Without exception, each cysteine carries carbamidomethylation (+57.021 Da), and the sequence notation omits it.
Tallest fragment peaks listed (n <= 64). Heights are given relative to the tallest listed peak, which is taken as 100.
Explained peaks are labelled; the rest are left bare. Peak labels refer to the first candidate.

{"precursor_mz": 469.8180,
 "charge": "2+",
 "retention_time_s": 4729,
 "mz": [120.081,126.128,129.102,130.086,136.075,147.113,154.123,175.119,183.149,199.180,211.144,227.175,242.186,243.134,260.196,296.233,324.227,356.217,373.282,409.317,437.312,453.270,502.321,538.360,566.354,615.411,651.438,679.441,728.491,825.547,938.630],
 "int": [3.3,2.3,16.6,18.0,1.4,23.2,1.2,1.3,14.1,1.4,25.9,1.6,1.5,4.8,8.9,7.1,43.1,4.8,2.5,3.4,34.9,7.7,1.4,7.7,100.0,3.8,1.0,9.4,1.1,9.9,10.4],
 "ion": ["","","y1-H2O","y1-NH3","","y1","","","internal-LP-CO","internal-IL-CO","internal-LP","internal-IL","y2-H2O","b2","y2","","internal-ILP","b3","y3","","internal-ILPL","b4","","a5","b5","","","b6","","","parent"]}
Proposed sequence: EILPLILK (confident)
Modifications: none | Chemical formula: C46H83N9O11 | Calculated mass: 937.6212 Da | Precursor mass error: +0.3 ppm | Matched intensity: 90% | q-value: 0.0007 | Species: Apis mellifera

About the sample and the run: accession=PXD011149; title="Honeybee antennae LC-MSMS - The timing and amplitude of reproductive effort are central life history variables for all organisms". The sample was taken from Apis mellifera. Digestion of the proteins employed trypsin. These spectra were measured on Q Exactive.